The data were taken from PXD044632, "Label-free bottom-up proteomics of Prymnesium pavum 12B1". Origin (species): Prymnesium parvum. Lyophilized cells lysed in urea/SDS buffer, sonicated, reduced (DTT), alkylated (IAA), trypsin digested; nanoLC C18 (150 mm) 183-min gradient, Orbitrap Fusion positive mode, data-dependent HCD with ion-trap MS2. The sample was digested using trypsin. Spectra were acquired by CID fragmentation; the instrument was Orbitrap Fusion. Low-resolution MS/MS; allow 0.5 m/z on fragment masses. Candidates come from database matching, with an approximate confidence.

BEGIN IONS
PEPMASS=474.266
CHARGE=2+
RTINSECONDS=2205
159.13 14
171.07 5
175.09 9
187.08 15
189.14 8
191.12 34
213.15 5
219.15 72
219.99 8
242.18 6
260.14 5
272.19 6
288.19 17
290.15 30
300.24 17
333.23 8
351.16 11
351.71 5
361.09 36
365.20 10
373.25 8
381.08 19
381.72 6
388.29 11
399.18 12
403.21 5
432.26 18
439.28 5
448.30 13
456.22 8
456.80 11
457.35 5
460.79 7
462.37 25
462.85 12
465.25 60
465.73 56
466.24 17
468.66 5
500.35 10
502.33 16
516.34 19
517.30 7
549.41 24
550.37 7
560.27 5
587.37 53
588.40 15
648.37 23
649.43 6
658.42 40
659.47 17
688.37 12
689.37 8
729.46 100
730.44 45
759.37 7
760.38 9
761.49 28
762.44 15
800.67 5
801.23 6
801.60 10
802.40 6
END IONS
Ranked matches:
1. FAAAAQQLK [near certain]
Mods: none
Monoisotopic mass: 946.5236 Da
Share of listed intensity explained: 56%
Cleavages seen: 7 of 8
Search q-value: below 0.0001
Source protein: Eukaryotic translation initiation factor 3 subunit M (AB1Y20_004455, A0AB34IWK1)
Precursor neutral mass: 946.517 Da
Identified fragments: 191.12 a2, 219.15 b2, 242.18 y2-H2O, 260.14 y2, 272.19 b3-H2O, 290.15 b3, 333.23 a4, 361.09 b4, 365.20 y7^2+, 388.29 y3, 432.26 b5, 465.25 precursor-H2O^2+, 516.34 y4, 517.30 y4 M+1, 560.27 b6, 587.37 y5, 588.40 y5 M+1, 658.42 y6, 659.47 y6 M+1, 688.37 b7, 729.46 y7, 730.44 y7 M+1, 801.60 b8, 802.40 b8 M+1